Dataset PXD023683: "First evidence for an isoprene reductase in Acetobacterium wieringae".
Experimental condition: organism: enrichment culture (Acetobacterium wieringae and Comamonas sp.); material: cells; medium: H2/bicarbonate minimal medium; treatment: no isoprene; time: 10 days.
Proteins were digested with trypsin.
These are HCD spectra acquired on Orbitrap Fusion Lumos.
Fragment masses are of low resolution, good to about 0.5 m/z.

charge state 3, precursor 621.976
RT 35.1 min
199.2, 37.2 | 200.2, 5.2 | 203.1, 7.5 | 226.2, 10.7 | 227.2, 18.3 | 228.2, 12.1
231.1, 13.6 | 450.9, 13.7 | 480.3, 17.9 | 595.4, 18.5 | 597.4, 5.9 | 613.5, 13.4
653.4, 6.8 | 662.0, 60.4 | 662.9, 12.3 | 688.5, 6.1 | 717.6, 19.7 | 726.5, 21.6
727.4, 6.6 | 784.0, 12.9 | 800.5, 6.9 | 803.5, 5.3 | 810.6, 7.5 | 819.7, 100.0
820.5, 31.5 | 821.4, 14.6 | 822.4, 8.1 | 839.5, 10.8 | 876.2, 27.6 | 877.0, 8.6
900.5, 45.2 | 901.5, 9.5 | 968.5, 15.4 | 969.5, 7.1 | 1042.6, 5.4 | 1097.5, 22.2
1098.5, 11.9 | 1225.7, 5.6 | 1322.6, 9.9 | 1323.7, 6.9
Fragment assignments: 199.2 a2+, 227.2 b2+, 480.3 y4+, 595.4 y5+, 613.5 y10++, 662.0 y11++, 717.6 y12-H2O++, 726.5 y6+ or y12++, 784.0 y13++, 810.6 y14-H2O++, 819.7 y14++, 839.5 y7+, 876.2 y15++, 968.5 y8+, 969.5 y8+ 13C, 1097.5 y9+, 1098.5 y9+ 13C, 1225.7 y10+, 1322.6 y11+, 1323.7 y11+ 13C
Peptide matches:
1) IIADEPKEELMDAFSR 99%
Modified residues: none; Elemental formula: C81H130N20O28S; Intensity explained: 65%; Order not fixed by the main ion series: D4-E5, L10-M11, A13-R16